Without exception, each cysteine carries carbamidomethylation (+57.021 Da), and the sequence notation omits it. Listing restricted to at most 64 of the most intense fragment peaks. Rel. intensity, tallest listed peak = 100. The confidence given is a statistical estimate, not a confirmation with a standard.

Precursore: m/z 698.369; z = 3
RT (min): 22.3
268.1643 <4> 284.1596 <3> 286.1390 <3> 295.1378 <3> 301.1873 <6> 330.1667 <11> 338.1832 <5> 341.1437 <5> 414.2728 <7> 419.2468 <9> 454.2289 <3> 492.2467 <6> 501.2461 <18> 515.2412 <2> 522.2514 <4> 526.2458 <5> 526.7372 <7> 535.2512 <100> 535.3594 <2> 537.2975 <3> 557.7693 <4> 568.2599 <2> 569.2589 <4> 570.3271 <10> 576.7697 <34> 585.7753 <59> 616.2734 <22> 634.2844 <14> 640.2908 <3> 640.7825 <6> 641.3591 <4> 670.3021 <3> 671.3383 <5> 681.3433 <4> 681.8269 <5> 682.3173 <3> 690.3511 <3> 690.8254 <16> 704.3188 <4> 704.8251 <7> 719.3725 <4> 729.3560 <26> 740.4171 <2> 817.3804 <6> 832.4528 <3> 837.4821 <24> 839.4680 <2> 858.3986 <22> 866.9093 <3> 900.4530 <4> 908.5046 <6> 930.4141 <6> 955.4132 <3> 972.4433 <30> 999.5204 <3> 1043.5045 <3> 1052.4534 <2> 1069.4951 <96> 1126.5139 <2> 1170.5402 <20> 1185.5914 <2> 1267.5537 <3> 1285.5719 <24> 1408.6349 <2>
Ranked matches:
* TSSPAAGVDSGIAAAPVAPATPGK [90%]
PTMs: none
Molecular formula: C90H149N25O32
Explained intensity: 11%
Observed mass: 2092.085 Da
Residues the ladder does not order: T1-A6, G7-V8, D9-G11, P19-T21, P22-K24
Interpreted peaks: y3 301.1873 | y6 570.3271 | y7 641.3591 | y8 740.4171 | y9 837.4821 | y9^2+ 419.2468 | y10 908.5046 | b6 515.2412 | b8 671.3383 | b11 930.4141 | b12 1043.5045 | b14 1185.5914 | y3-NH3 284.1596

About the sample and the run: Organism: Myxococcus xanthus DK 1622. Sample conditions: strain: DK1622 background; material: cells. Proteins were proteolysed with trypsin. Data were collected with HCD fragmentation on Orbitrap Exploris 480.